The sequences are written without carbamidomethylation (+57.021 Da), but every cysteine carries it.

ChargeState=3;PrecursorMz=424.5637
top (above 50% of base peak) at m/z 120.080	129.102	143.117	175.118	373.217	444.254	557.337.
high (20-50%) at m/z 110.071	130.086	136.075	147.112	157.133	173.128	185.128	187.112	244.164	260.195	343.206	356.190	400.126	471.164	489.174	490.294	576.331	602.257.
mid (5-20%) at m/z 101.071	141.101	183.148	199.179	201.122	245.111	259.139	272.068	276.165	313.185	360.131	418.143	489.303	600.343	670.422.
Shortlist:
* ECQALILAPTR, 99%
PTMs: only the fixed ones | Formula: C54H94N16O17S | Theoretical neutral mass: 1270.6704 Da | Share of listed intensity explained: 54% | Cleavages seen: 7 of 10 | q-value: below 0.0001 | Organism: Phaeodactylum tricornutum | Residues the ladder does not order: E1-A4
Peaks accounted for:
101.071	Q immonium
157.133	internal AL-CO
175.118	y1
185.128	internal AL
187.112	y3 2+
259.139	y2-NH3
272.068	b2-H2O
276.165	y2
313.185	internal QAL
356.190	y3-NH3
360.131	internal CQA
373.217	y3
400.126	b3-H2O
444.254	y4
471.164	b4-H2O
489.174	b4
557.337	y5
602.257	b5
670.422	y6

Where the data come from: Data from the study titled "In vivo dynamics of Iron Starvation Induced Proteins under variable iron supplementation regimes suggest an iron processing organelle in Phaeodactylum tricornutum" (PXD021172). The sample was obtained from Phaeodactylum tricornutum. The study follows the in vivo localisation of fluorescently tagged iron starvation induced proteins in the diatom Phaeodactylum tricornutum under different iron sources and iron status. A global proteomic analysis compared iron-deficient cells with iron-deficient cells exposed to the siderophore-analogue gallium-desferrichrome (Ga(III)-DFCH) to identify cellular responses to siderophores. Sample conditions: material: cells. Peptides were generated by digestion with trypsin. Analysis was carried out on Q Exactive Plus.